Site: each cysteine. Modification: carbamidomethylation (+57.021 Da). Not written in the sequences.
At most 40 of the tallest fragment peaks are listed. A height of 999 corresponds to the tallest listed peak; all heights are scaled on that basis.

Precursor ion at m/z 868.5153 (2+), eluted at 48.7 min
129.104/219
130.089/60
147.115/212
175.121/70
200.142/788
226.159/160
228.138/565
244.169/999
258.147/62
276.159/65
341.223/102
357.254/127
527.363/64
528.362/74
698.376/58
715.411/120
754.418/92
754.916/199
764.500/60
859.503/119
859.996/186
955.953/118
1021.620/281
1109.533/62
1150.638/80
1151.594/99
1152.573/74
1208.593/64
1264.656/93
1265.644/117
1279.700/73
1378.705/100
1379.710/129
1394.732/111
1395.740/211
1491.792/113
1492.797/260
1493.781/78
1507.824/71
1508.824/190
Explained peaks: 147.115 y1+ +K | 276.159 y2+ +E | 715.411 y7+ | 1021.620 b9+ | 130.089 y1-NH3+ | 258.147 y2-H2O+ | 698.376 y7-NH3+ | 859.503 p-H2O++ | 859.996 p-NH3++
Peptide matches:
1. ELIRPEVLAPAGTLEK, possible, 60%
2. something unlisted, possible, 40%

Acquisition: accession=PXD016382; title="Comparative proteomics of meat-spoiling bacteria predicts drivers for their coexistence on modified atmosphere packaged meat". Recorded for this sample: material: bacterial cells; medium: meat simulation medium; time: exponential growth phase. Digestion of the proteins employed trypsin. Instrument = Q Exactive HF-X; fragmentation = HCD.